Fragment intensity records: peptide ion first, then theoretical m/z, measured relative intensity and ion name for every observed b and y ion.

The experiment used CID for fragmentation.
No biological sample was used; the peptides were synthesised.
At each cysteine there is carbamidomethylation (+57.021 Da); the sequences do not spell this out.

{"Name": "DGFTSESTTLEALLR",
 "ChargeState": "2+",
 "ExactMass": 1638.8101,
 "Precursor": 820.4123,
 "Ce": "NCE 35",
 "mass_to_charge": [288.203, 320.124, 401.287, 421.172, 472.324, 508.204, 601.367, 637.246, 660.854, 714.451, 724.278, 734.388, 815.499, 916.546, 926.374, 1003.578, 1039.458, 1132.621, 1168.500, 1219.653, 1239.538, 1320.701, 1352.622, 1465.706],
 "abundance": [18, 7, 22, 14, 50, 4, 79, 16, 11, 41, 11, 9, 12, 44, 8, 100, 11, 43, 18, 45, 14, 26, 16, 9],
 "annotation": ["y2+", "b3+", "y3+", "b4+", "y4+", "b5+", "y5+", "b6+", "y12++", "y6+", "b7+", "y13++", "y7+", "y8+", "b9+", "y9+", "b10+", "y10+", "b11+", "y11+", "b12+", "y12+", "b13+", "b14+"]}

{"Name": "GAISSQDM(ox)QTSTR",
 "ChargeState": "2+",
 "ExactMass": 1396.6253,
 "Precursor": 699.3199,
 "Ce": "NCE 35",
 "mass_to_charge": [242.150, 276.167, 329.182, 363.199, 370.174, 416.214, 427.687, 464.246, 491.717, 535.233, 544.273, 578.749, 592.305, 635.291, 659.299, 670.809, 739.340, 806.335, 854.367, 934.393, 982.426, 1035.441, 1069.458, 1122.473, 1156.490, 1223.521, 1269.574],
 "abundance": [7, 11, 13, 31, 1, 5, 1, 34, 9, 13, 10, 100, 21, 60, 15, 5, 24, 8, 59, 17, 38, 22, 55, 9, 41, 11, 1],
 "annotation": ["b3+", "y2+", "b4+", "y3+", "y6++", "b5+", "y7++", "y4+", "y8++", "y9++", "b6+", "y10++", "y5+", "y11++", "b7+", "y12++", "y6+", "b8+", "y7+", "b9+", "y8+", "b10+", "y9+", "b11+", "y10+", "b12+", "y11+"]}

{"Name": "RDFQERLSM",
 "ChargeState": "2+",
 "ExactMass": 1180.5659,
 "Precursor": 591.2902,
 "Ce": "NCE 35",
 "mass_to_charge": [237.090, 272.135, 338.656, 350.174, 382.192, 416.707, 419.204, 455.726, 473.249, 506.276, 513.240, 516.765, 547.262, 635.318, 676.305, 763.377, 832.406, 910.445, 945.490, 1025.472, 1032.522],
 "abundance": [15, 40, 4, 3, 2, 77, 10, 2, 22, 57, 6, 100, 28, 8, 56, 7, 1, 87, 2, 28, 3],
 "annotation": ["y2+", "b2+", "b5++", "y3+", "y6++", "b6++", "b3+", "y7++", "b7++", "y4+", "y8++", "b8++", "b4+", "y5+", "b5+", "y6+", "b6+", "y7+", "b7+", "y8+", "b8+"]}

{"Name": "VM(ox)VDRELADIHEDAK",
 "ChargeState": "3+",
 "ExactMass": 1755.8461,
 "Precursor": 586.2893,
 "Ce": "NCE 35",
 "mass_to_charge": [218.150, 247.111, 300.143, 333.177, 356.685, 373.679, 414.198, 430.221, 449.717, 461.206, 462.219, 465.739, 506.259, 523.253, 570.780, 579.795, 599.278, 617.308, 648.324, 706.344, 712.362, 746.350, 755.878, 770.359, 805.878, 827.389, 829.396, 859.434, 898.427, 930.471, 1045.498, 1158.582],
 "abundance": [11, 2, 2, 1, 9, 2, 2, 2, 2, 1, 4, 2, 3, 6, 8, 11, 6, 1, 8, 4, 6, 4, 18, 100, 4, 4, 7, 2, 3, 2, 8, 3],
 "annotation": ["y2+", "b2+", "y5++", "y3+", "y6++", "b6++", "y7++", "b7++", "y8++", "b4+", "y4+", "b8++", "y9++", "b9++", "y10++", "b10++", "y5+", "b5+", "b11++", "y12++", "y6+", "b6+", "y13++", "b13++", "b14++", "y7+", "y14++", "b7+", "y8+", "b8+", "b9+", "b10+"]}

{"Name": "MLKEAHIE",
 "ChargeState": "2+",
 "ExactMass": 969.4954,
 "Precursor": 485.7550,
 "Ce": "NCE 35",
 "mass_to_charge": [148.060, 245.132, 251.638, 261.145, 355.686, 363.693, 373.227, 398.203, 412.228, 420.235, 469.241, 502.269, 573.307, 598.283, 710.365, 726.378, 823.449, 839.462],
 "abundance": [5, 27, 2, 29, 45, 58, 4, 84, 69, 27, 27, 16, 6, 39, 73, 100, 13, 18],
 "annotation": ["y1+", "b2+", "b4++", "y2+", "b6++", "y6++", "b3+", "y3+", "b7++", "y7++", "y4+", "b4+", "b5+", "y5+", "b6+", "y6+", "b7+", "y7+"]}

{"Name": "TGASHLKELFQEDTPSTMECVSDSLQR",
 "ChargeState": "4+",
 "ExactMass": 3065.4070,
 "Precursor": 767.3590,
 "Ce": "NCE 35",
 "mass_to_charge": [303.178, 353.180, 362.198, 402.714, 412.717, 416.262, 454.204, 469.259, 482.729, 486.240, 503.294, 519.923, 542.793, 547.251, 552.274, 567.289, 606.822, 612.771, 614.967, 618.321, 658.647, 663.295, 671.344, 695.383, 701.661, 705.353, 706.811, 728.857, 755.337, 779.381, 788.028, 804.421, 805.861, 817.039, 824.426, 827.907, 855.381, 863.375, 871.423, 884.391, 917.430, 921.947, 927.896, 937.510, 946.441, 964.452, 964.772, 970.120, 987.467, 989.127, 991.925, 1051.989, 1065.459, 1084.579, 1093.494, 1132.004, 1181.538, 1212.637, 1225.054, 1282.568, 1326.084],
 "abundance": [12, 1, 1, 3, 1, 12, 1, 2, 9, 3, 21, 2, 3, 7, 1, 2, 8, 5, 3, 35, 3, 2, 6, 10, 34, 100, 40, 4, 32, 12, 37, 25, 5, 49, 3, 4, 16, 6, 13, 15, 6, 50, 5, 7, 4, 14, 91, 2, 42, 4, 3, 43, 1, 2, 6, 27, 6, 1, 1, 1, 3],
 "annotation": ["y2+", "y6++", "b10+++", "y7++", "b8++", "y3+", "b5+", "b9++", "y8++", "b13+++", "y4+", "b14+++", "b10++", "y9++", "b15+++", "b6+", "b11++", "y10++", "b17+++", "y5+", "b18+++", "y11++", "b12++", "b7+", "b19+++", "y6+", "y12++", "b13++", "y13++", "b14++", "b21+++", "y7+", "y14++", "b22+++", "b8+", "b15++", "b23+++", "y15++", "b16++", "b24+++", "y23+++", "b17++", "y16++", "b9+", "y24+++", "y8+", "b26+++", "y25+++", "b18++", "y26+++", "y17++", "b19++", "y18++", "b10+", "y9+", "b20++", "b21++", "b11+", "b22++", "b23++", "b24++"]}

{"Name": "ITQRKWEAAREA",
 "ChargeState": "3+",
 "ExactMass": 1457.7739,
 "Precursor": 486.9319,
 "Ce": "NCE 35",
 "mass_to_charge": [188.103, 215.139, 314.200, 375.199, 407.240, 416.701, 446.236, 471.761, 480.749, 499.299, 507.280, 517.273, 542.799, 558.799, 620.849, 622.828, 627.394, 646.315, 673.352, 685.370, 813.473, 832.395, 960.490],
 "abundance": [1, 8, 3, 4, 36, 9, 10, 21, 76, 6, 2, 42, 2, 7, 1, 80, 27, 25, 100, 6, 1, 9, 1],
 "annotation": ["y3++", "b2+", "b5++", "y3+", "b6++", "y7++", "y4+", "b7++", "y8++", "b4+", "b8++", "y5+", "b9++", "y9++", "b10++", "y10++", "b5+", "y6+", "y11++", "b11++", "b6+", "y7+", "y8+"]}